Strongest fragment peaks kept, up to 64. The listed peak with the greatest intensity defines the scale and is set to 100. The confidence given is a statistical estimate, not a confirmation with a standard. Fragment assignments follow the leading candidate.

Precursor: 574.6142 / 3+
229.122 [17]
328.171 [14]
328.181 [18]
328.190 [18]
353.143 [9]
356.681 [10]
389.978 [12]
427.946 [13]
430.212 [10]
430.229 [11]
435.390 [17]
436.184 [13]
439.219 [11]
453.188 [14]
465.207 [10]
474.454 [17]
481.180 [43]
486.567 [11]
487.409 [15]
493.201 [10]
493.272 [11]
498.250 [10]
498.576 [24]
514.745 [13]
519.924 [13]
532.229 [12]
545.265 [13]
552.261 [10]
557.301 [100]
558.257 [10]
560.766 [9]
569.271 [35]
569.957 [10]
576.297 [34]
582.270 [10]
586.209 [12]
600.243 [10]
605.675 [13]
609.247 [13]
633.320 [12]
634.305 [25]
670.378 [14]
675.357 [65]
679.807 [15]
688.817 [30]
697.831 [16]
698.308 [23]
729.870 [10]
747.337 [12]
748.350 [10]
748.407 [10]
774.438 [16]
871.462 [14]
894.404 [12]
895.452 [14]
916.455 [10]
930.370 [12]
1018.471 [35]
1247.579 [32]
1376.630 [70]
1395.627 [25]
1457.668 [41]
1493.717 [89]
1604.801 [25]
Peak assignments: {"576.297": "y5+", "675.357": "y6+", "774.438": "y7+", "557.301": "y10++", "697.831": "y13++", "1493.717": "y14+", "498.576": "y14+++", "229.122": "b2+", "328.190": "b3+", "481.180": "b4+", "609.247": "b6+", "430.229": "y4-NH3+", "871.462": "y8-NH3+", "1376.630": "y13-H2O+", "688.817": "y13-H2O++"}
Leading candidate: DLVEGAPQNVVENVSK + an aluminium ion in place of three protons (+23.958 Da) (site open)
How sure: low
Observed mass: 1720.821 Da

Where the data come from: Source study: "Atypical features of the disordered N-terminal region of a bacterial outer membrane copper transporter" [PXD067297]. Source species: Caulobacter vibrioides NA1000. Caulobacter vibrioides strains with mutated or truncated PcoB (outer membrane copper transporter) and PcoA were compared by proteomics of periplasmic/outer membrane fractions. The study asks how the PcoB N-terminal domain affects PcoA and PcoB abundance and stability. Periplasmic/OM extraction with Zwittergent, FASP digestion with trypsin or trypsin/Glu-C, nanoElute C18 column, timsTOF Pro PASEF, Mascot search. The sample: strain: NA1000; medium: PYE. The enzyme used for digestion was trypsin. Run on timsTOF Pro.